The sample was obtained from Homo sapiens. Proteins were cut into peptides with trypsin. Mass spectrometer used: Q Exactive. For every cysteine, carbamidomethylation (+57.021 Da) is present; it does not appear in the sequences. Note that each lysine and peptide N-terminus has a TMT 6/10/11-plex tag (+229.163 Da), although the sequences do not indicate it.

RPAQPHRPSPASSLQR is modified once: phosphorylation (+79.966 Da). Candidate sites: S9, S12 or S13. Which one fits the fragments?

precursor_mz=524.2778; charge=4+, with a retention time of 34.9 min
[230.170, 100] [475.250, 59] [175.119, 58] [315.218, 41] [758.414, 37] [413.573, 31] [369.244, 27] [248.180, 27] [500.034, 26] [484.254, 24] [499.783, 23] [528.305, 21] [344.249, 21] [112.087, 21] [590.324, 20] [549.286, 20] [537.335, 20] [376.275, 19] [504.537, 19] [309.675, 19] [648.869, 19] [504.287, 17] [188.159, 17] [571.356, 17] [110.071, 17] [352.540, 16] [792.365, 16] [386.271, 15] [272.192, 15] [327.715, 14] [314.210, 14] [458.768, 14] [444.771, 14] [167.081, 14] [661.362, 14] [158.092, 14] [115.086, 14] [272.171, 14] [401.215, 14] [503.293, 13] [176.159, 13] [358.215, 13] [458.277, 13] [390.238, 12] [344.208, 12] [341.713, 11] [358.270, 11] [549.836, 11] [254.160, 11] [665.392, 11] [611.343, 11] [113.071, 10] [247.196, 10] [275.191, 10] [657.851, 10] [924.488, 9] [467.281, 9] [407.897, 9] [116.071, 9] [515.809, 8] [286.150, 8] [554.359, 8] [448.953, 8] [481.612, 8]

The modified site is S9, giving RPAQPHRPS[Phospho]PASSLQR. Evidence: y5 at 590.324, y6 at 661.362 and y7 at 758.414. Fits S9. Does not fit S12. The observation of y5 at 590.324, y6 at 661.362 and y7 at 758.414 is consistent with S9 and inconsistent with S13.

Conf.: 99%
Peak annotations: Imm-H 110.071, Imm-R-NH3 112.087, y1-NH3 158.092, y1 175.119, tag ion 230.170, y2-NH3 286.150, b4(2+) 341.713, b7(3+) 358.215, b1 386.271, b5(2+) 390.238, b6(2+) 458.768, precursor-H3PO4(4+) 499.783, precursor-H3PO4(4+) iso1 500.034, y4 503.293, b7-NH3(2+) 528.305, b3-NH3 537.335, b3 554.359, y5 590.324, y12-H3PO4(2+) 657.851, y6 661.362, b4-NH3 665.392, y7 758.414, y9-H3PO4 924.488